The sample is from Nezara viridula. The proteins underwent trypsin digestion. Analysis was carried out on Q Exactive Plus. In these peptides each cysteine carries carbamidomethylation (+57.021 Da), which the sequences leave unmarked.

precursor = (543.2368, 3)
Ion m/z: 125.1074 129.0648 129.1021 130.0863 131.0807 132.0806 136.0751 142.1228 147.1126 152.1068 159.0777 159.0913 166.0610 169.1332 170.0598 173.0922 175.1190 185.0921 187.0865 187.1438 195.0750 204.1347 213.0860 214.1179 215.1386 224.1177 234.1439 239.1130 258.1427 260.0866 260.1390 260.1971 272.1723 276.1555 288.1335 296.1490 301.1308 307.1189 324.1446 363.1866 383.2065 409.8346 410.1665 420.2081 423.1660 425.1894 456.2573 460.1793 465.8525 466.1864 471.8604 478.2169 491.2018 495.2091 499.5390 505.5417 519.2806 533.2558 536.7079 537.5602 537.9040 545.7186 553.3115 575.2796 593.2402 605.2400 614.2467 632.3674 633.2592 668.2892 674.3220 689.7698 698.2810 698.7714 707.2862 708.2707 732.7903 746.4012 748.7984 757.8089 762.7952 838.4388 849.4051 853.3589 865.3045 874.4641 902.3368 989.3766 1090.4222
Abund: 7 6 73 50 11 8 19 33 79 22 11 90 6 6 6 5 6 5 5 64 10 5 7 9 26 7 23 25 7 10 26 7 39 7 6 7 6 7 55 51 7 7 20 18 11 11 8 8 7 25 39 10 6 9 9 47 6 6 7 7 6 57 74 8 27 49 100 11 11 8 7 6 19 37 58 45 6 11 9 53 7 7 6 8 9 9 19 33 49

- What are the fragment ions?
  y1 +K 147.1126; y2 +E 276.1555; y3 +S 363.1866; y4 +D 478.2169; y5 +D 593.2402; y6 +D 708.2707; y7^2 +H 423.1660; y8 +G 902.3368; y9 +S 989.3766; y10 +T 1090.4222; y10^2 545.7186; y11^2 +H 614.2467; y11^3 409.8346; y12^2 +W 707.2862; y12^3 471.8604; y13^2 +T 757.8089; y13^3 505.5417; b2 +LT 215.1386; b11^2 633.2592; y1-18 129.1021; y1-17 130.0863; y2-18 258.1427; y3-18^2 173.0922; y10-18^2 536.7079; y11-18^2 605.2400; y12-18^2 698.2810; y12-17^2 698.7714; y13-18^2 748.7984; b3-18 383.2065; a2 187.1438; prec-17^3 537.5602; internal HT 239.1130; internal TW-28 260.1390; internal TW 288.1335; internal WH-28 296.1490; internal WH 324.1446; internal TWH 425.1894; immonium W 159.0913

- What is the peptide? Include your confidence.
  LTWHTSGHDDDSEK, probability 99%